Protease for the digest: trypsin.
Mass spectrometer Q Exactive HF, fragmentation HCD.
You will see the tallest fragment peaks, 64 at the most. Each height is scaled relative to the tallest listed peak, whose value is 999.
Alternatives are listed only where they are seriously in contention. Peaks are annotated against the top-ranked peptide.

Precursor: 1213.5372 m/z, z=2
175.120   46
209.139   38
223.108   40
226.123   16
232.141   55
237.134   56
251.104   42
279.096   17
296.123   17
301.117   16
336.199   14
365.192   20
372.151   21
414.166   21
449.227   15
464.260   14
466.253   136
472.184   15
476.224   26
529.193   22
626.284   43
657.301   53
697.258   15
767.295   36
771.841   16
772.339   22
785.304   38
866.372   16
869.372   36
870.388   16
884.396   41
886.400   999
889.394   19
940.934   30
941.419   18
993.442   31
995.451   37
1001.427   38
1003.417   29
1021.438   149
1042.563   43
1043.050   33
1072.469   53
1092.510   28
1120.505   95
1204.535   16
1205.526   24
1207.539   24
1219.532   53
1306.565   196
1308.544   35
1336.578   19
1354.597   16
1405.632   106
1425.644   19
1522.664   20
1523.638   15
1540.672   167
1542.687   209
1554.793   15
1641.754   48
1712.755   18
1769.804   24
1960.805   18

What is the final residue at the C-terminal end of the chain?
Arginine (R).

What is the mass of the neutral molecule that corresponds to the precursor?
2425.060 Da, from (m/z − 1.00728) × 2.

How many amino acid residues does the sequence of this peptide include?
The peptide has 21 residues.

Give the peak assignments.
175.120 = y1; 232.141 = y2; 466.253 = y4; 626.284 = y5; 886.400 = y7; 1001.427 = y8; 1072.469 = y9; 1219.532 = y10; 1306.565 = y11; 1405.632 = y12; 1542.687 = y13; 1641.754 = y14; 1769.804 = y16; 251.104 = b2; 414.166 = b3; 529.193 = b4; 785.304 = b7; 1021.438 = b9; 1120.505 = b10; 1207.539 = b11; 1354.597 = b12; 1425.644 = b13; 1540.672 = b14; 1960.805 = b17; 449.227 = y4-NH3; 869.372 = y7-NH3; 940.934 = y17-NH3²⁺; 767.295 = b7-H2O; 866.372 = b8-H2O; 1522.664 = b14-H2O; 1523.638 = b14-NH3; 223.108 = a2; 993.442 = a9; 1092.510 = a10; 1204.535 = p-H2O²⁺; 209.139 = int VH-CO; 237.134 = int VH; 279.096 = int YD; 301.117 = int DQG; 365.192 = int GAVH; 372.151 = int DQGA

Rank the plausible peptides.
SYYDQGAVHVSFADPYC[+57.0215]PHGR
Certainty: high

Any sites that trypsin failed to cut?
None.

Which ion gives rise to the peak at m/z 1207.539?
The peak at m/z 1207.539 belongs to b11, i.e. the first 11 residues (SYYDQGAVHVS), charge 1+.